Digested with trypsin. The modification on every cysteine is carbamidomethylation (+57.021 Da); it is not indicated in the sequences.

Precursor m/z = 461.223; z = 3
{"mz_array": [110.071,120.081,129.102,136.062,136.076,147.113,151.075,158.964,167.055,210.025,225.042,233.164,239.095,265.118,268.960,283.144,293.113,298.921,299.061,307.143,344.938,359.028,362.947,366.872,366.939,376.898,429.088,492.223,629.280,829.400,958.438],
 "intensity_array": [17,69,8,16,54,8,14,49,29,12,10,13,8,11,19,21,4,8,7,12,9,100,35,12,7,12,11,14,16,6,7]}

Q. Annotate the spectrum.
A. 120.081 -> F immonium; 136.076 -> Y immonium; 110.071 -> H immonium; 629.280 -> y5; 492.223 -> y4; 233.164 -> a2; 307.143 -> y2; 129.102 -> y1-18; 147.113 -> y1; 958.438 -> y8; 829.400 -> y7

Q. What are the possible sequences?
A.
1. IFYETVHGQCK | firm

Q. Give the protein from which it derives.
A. Fetuin-B (Fetub, Q9QX79), residues 111 to 121.